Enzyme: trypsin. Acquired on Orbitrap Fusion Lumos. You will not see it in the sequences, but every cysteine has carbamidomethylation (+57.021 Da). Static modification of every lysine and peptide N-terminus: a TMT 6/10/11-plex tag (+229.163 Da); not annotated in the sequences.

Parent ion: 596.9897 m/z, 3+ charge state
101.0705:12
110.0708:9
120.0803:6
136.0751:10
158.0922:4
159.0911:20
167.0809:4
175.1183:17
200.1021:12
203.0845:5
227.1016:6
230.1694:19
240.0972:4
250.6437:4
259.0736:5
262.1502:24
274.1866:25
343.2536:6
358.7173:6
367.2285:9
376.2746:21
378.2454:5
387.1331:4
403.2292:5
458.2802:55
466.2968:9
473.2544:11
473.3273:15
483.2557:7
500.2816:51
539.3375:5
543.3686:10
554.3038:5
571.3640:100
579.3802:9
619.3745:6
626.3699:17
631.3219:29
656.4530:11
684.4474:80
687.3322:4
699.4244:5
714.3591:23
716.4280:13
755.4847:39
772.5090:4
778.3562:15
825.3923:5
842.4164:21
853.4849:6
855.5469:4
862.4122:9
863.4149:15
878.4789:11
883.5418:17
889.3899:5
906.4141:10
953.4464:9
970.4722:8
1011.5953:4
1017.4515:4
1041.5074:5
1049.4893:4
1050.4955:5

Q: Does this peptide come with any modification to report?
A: Yes; oxidation on M8.

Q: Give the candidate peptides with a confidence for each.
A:
  LDLIAQQM[+15.9949]MPEVR (95%)

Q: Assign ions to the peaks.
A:
| m/z | ion |
|---|---|
| 571.3640 | b3 |
| 684.4474 | b4 |
| 458.2802 | b2 |
| 500.2816 | y4 |
| 755.4847 | b5 |
| 631.3219 | y5 |
| 274.1866 | y2 |
| 714.3591 | y6-CH4SO |
| 842.4164 | y7-CH4SO |
| 230.1694 | cleaved tag |
| 883.5418 | b6 |
| 175.1183 | y1 |
| 778.3562 | y6 |
| 200.1021 | internal AQ |
| 101.0705 | imm. Q |
| 656.4530 | a4 |
| 543.3686 | a3 |
| 906.4141 | y7 |
| 970.4722 | y8-CH4SO |
| 483.2557 | y4-NH3 |
| 227.1016 | internal PE |
| 343.2536 | b1 |
| 403.2292 | y3 |
| 1041.5074 | y9-CH4SO |
| 889.3899 | y7-NH3 |
| 250.6437 | y4++ |
| 158.0922 | y1-NH3 |
| 855.5469 | a6 |
| 1011.5953 | b7 |
| 1017.4515 | y8-NH3 |

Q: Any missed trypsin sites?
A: Zero.